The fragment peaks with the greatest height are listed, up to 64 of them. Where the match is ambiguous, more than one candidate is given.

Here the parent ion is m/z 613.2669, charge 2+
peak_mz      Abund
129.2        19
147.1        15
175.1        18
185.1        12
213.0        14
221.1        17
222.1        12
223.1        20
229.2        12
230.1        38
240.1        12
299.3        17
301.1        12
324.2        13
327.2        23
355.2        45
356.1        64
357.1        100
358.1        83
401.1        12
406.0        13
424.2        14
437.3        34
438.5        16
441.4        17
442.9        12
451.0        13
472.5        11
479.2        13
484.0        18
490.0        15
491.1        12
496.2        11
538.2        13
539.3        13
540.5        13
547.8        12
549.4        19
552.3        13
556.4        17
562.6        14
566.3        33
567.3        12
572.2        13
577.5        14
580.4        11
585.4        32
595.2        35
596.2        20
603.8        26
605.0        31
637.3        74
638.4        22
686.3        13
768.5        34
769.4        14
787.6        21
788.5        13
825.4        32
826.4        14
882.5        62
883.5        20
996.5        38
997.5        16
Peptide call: DNNGGMAEYVR
ID confidence: 0.99
Close rivals: none in contention
Modifications: none
Formula: C49H76N16O19S
Monoisotopic mass: 1224.5193 Da
Intensity explained: 35%
Backbone bonds with an ion: 8 of 10
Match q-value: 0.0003
Order taken from the database: D1-N2, Y9-V10
Interpreted peaks: y1 (175.1) | y3 (437.3) | y4 (566.3) | y5 (637.3) | y6 (768.5) | y7 (825.4) | y8 (882.5) | y9 (996.5) | b2 (230.1) | b4 (401.1) | b3-NH3 (327.2) | b6-NH3 (572.2) | y4+i (567.3) | y5+i (638.4) | y6+i (769.4) | y7+i (826.4) | y8+i (883.5) | y9+i (997.5)

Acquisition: Sample conditions: organism: Ruminiclostridium cellulolyticum + Desulfovibrio vulgaris + Methanospirillum hungatei + Methanosaeta concilii; strain: H10 + Hildenborough + JF-1 + GP6; material: cells (quad-culture cell pellet); medium: modified VM medium with 10 g/L cellulose. Digestion was done with trypsin. Fragment spectra were generated by HCD and measured on LTQ Orbitrap Elite. Fragments were measured at unit resolution, so match them within 0.5 m/z.